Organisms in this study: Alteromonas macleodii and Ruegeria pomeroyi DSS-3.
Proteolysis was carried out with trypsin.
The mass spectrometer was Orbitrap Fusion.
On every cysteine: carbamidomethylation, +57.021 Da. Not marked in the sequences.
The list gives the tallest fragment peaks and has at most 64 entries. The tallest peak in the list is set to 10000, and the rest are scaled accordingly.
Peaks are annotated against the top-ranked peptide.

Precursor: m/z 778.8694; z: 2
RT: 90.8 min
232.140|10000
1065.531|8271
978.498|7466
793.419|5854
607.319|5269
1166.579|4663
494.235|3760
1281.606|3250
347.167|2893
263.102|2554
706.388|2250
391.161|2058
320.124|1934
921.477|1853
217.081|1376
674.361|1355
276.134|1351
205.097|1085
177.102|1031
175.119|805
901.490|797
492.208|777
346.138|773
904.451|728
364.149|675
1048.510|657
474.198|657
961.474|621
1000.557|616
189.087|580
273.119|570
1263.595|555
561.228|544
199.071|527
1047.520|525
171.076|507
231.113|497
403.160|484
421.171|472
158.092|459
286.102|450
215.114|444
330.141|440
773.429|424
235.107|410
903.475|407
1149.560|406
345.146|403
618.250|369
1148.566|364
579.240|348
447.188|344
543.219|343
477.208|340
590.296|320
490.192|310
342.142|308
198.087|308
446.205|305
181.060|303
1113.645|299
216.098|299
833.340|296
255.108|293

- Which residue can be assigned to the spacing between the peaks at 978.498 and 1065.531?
  Between the peaks lies a gap of 87.033, matching serine (S), for which the residue mass is 87.032.

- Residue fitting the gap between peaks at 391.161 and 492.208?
  A difference of 101.047 is observed; it matches threonine (T), residue mass 101.048.

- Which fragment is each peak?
  158.092 [y1-NH3], 171.076 [int TS-H2O], 175.119 [y1], 177.102 [int GF-CO], 189.087 [int TS], 198.087 [int QS-H2O], 199.071 [int DT-H2O], 205.097 [int GF], 215.114 [y2-NH3], 216.098 [int QS], 217.081 [int DT], 232.140 [y2], 235.107 [int FD-CO], 255.108 [int SGQ-H2O], 263.102 [int FD], 273.119 [int SGQ], 276.134 [b3], 320.124 [int GFD], 330.141 [y3-NH3], 346.138 [int FDT-H2O], 347.167 [y3], 364.149 [int FDT], 391.161 [b4], 421.171 [int GFDT], 474.198 [b5-H2O], 477.208 [y4-NH3], 492.208 [b5], 494.235 [y4], 561.228 [b6-H2O], 579.240 [b6], 590.296 [y5-NH3], 607.319 [y5], 618.250 [b7-H2O], 706.388 [y6], 793.419 [y7], 833.340 [b9-H2O], 903.475 [y8-H2O], 904.451 [y8-NH3], 921.477 [y8], 961.474 [y9-NH3], 978.498 [y9], 1047.520 [y10-H2O], 1048.510 [y10-NH3], 1065.531 [y10], 1148.566 [y11-H2O], 1149.560 [y11-NH3], 1166.579 [y11], 1263.595 [y12-H2O], 1281.606 [y12]

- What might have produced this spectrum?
  AGFDTSGQSVLFDGR (0.99)
Apparently also in the isolation window: LAGAELVQVPAAPYR [z=2] - 674.361 [y6], 773.429 [y7], 901.490 [y8], 1000.557 [y9], 1113.645 [y10]